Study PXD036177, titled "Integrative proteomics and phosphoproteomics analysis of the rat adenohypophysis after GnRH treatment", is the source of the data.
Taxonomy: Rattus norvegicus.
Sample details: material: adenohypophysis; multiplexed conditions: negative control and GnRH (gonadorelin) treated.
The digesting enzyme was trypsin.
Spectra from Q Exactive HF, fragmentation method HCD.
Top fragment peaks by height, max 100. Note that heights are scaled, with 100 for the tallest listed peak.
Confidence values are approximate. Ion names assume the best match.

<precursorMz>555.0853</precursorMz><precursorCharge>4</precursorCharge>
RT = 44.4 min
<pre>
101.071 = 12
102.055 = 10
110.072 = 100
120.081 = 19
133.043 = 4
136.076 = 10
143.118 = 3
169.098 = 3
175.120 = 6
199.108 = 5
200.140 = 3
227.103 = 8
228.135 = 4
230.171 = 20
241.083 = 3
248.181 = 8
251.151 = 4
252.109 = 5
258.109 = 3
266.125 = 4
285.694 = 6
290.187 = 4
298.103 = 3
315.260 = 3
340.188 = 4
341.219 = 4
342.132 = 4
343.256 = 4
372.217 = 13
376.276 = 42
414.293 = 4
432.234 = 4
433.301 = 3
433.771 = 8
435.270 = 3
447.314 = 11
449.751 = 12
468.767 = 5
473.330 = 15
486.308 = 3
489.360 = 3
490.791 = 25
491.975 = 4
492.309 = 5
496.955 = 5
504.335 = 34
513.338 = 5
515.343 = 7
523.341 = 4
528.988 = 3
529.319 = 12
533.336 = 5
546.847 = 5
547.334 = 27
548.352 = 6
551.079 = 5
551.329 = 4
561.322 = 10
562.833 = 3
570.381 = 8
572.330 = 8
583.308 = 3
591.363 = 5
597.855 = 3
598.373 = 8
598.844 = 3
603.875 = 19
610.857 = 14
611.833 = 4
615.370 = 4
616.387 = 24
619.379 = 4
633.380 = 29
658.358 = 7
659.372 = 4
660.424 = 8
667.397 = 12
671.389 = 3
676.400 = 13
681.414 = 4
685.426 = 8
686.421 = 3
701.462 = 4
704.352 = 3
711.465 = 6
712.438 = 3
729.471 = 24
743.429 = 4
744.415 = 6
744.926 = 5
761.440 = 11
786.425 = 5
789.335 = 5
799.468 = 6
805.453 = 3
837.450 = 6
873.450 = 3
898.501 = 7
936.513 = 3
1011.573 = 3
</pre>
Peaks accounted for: Imm-Q 101.071, Imm-E 102.055, Imm-H 110.072, int NL-28 200.140, int NL 228.135, cleaved tag 230.171, int LH 251.151, int HN 252.109, int QE 258.109, int HQ 266.125, int NLL 341.219, y5-18(2+) 372.217, y1 376.276, b2 414.293, b6(2+) 433.771, y2 447.314, y6(2+) 449.751, b7(2+) 490.791, y11(3+) 496.955, y3 504.335, b3 515.343, b12(3+) 528.988, b8(2+) 547.334, y8(2+) 562.833, b4-18 598.373, b9(2+) 603.875, y9-17(2+) 610.857, y4-18 615.370, b4 616.387, y9(2+) 619.379, y4 633.380, b10(2+) 660.424, y10-18(2+) 667.397, y10(2+) 676.400, b5-18 711.465, b5 729.471, y5-18 743.429, y5-17 744.415, y11(2+) 744.926, y5 761.440, y6 898.501, y7 1011.573
Best hit: (+229.16)-AITTLHNLLLHQEGAK(+229.16)
Reliability: high
Molecular formula: C94[13C]8H171N25[15N]2O27; Calculated monoisotopic mass: 2216.3047 Da; Mass error: +3.3 ppm; Matched intensity: 65%; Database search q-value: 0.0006